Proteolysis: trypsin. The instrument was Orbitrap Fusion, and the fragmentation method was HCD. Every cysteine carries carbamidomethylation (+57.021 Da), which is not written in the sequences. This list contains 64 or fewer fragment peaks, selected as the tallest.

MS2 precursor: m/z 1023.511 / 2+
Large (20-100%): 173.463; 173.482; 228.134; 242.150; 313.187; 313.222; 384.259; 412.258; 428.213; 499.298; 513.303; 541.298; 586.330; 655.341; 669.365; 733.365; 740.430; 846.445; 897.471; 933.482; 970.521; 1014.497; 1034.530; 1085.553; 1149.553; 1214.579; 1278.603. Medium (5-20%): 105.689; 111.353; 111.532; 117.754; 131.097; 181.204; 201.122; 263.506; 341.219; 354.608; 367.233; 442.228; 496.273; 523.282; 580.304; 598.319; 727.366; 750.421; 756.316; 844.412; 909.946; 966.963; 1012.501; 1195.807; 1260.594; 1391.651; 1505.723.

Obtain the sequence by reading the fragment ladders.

The neutral mass is 2045.007 Da for the 2+ precursor at m/z 1023.511.

From a start of water plus a proton (19.018), the y ions read from the C-terminal end:
y 499.298: +480.280 = an unresolved gap
y 586.330: +87.032 = S
y 733.365: +147.035 = M(+15.99)
y 846.445: +113.080 = L/I
y 933.482: +87.037 = S
y 1034.530: +101.048 = T
y 1149.553: +115.023 = D
y 1278.603: +129.050 = E
y 1505.723: +227.120 = a gap, perhaps A + R, or L/I + N, or Q + V
Step from the final y ion to the whole peptide (MH+): 540.29 = an unresolved gap

In the b series, reading runs from the N-terminus and begins at a proton (1.007):
b 228.134: +227.127 = a gap, perhaps A + R, or L/I + N, or Q + V
b 341.219: +113.085 = L/I
b 412.258: +71.039 = A
b 541.298: +129.040 = E
b 598.319: +57.021 = G
b 655.341: +57.022 = G
b 897.471: +242.130 = a gap, perhaps E + L/I, or K + N
b 1012.501: +115.030 = D

Across the two ladders, b 655.341 to the complement of y 1278.603: 113.08 = L/I

The steps fix (227.127 Da)LAEGGLEDTSLM[Oxidation]S(480.280 Da), where a mass stands for residues that they leave open. L = Leu or Ile.

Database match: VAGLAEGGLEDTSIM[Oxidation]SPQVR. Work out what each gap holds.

VAG accounts for the 227.127 gap (calc. 227.127).
PQVR accounts for the 480.280 gap (calc. 480.281).
Calculated mass 2045.010 Da; observed 2045.007 Da.

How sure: 0.99
Fragment assignments: internal-SI at 201.122; b3 at 228.134; internal-AGL at 242.150; internal-AGLA at 313.187; a4 at 313.222; b4 at 341.219; a5 at 384.259; b5 at 412.258; y4 at 499.298; a6 at 513.303; b6-18 at 523.282; b6 at 541.298; b7-18 at 580.304; y5 at 586.330; b7 at 598.319; b8 at 655.341; y6-64 at 669.365; y6 at 733.365; b9-18 at 750.421; y7 at 846.445; b10 at 897.471; y17^2+ at 909.946; y8 at 933.482; b11 at 1012.501; parent-18^2+ at 1014.497; y9 at 1034.530; y10-64 at 1085.553; y10 at 1149.553; y11-18 at 1260.594; y11 at 1278.603; y14 at 1505.723